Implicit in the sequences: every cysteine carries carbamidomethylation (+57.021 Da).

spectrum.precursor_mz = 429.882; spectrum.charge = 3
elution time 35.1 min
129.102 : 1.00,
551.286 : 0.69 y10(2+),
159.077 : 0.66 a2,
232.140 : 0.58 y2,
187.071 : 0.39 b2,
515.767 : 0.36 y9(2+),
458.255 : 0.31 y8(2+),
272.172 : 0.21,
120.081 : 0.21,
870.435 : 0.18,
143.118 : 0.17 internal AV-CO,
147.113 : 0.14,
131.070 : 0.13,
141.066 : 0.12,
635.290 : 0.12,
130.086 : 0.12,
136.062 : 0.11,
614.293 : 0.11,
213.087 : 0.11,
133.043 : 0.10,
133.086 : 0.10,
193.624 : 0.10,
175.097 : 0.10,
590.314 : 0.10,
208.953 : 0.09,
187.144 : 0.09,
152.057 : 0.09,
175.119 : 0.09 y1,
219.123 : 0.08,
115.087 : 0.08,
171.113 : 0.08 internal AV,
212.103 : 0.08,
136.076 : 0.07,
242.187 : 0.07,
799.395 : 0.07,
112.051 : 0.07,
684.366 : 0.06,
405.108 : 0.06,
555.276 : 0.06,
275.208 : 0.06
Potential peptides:
1. DAADAVRELDGR	90%
Intensity explained: 45%; Cleavages seen: 5 of 11; Protein: Serine/arginine-rich splicing factor 3 (SRSF3, P84103); Position in protein: 58-69; Precursor neutral mass: 1286.624 Da; Residues whose order the peaks leave open: D1-A2, A5-D10

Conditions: organism=Homo sapiens. Recorded for this sample: strain: HEK293T; medium: DMEM with 10% fetal calf serum and 2 mM glutamine; method: Q Exactive, HCD, label-free. The digestion used trypsin. Fragmentation was done with HCD.